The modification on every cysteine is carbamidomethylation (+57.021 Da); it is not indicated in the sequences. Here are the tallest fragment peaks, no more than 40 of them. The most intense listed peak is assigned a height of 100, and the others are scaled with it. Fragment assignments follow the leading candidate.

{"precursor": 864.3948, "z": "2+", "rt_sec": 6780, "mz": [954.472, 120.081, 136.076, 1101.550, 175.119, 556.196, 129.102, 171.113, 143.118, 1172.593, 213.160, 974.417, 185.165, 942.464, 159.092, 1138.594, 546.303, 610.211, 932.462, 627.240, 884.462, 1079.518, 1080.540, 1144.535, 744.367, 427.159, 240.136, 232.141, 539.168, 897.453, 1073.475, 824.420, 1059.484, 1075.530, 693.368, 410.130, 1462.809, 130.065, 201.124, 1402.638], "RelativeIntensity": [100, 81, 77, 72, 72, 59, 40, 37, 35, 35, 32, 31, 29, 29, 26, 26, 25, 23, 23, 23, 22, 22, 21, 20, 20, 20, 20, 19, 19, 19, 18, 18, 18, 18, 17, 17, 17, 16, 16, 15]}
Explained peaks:
- y_9, 954.472
- Imm-F, 120.081
- y_10, 1101.550
- y_1, 175.119
- b_5, 556.196
- y_11, 1172.593
- y_5, 546.303
- b_6-NH3, 610.211
- b_6, 627.240
- b_4, 427.159
- y_2, 232.141
- b_5-NH3, 539.168
- y_8, 897.453
- y_6, 693.368
- b_4-NH3, 410.130
Peptide: [Gln->pyro-Glu]-QSNNEAFGGFFSQVGR
Assignment confidence: confident, 99%
Mods: cyclisation to pyroglutamate on the N-terminus; Theoretical neutral mass: 1726.7699 Da; Matched intensity: 48%; Backbone bonds with an ion: 9 of 15; Neutral mass: 1726.775 Da; Residues whose order the peaks leave open: Q1-N4, G9-F10, S12-V14

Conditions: The protease here was trypsin. The measurements were made on Q Exactive HF.